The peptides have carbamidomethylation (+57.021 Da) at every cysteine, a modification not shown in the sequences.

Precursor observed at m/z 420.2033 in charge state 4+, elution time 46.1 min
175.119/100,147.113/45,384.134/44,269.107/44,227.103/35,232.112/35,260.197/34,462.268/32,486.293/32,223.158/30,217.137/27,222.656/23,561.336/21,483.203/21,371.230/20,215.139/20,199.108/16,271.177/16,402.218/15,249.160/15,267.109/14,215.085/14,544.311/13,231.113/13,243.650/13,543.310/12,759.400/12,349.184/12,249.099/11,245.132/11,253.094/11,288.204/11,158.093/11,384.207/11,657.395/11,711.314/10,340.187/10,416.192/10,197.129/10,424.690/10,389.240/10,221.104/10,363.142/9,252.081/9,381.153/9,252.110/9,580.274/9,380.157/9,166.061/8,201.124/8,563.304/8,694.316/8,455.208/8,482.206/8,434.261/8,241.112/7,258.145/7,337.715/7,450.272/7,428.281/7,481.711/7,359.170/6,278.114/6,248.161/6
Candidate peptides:
- MHDVVEHNETPELK	99%
Modified residues: none
Molecular formula: C71H112N20O25S
Theoretical neutral mass: 1676.7828 Da
Bond coverage: 10 of 13
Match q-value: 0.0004
Source protein: Large ribosomal subunit protein uL30 (rpmD, Q8RIH4)
Residues: 31-44
Protein's organism: Fusobacterium nucleatum
Fragment annotation: 147.113 y1, 241.112 a2, 243.650 y4(2+), 260.197 y2, 269.107 b2, 340.187 internal PEL, 363.142 internal EHN-H2O, 371.230 y3-H2O, 381.153 internal EHN, 384.134 b3, 389.240 y3, 424.690 b7(2+), 455.208 a4, 481.711 b8(2+), 483.203 b4, 486.293 y4, 711.314 b6

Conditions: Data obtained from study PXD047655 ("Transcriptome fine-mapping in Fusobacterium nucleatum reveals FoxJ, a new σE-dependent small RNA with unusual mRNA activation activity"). The analysed material came from Fusobacterium nucleatum subsp. nucleatum ATCC 23726. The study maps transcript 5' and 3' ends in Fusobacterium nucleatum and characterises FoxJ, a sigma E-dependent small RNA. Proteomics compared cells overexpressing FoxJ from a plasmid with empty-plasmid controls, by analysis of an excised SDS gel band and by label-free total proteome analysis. Sample details: strain: ATCC 23726; material: cells; genome: NZ_CP028109.1. Cleaved with trypsin. The mass spectrometer used was Orbitrap Fusion, with HCD as the fragmentation method.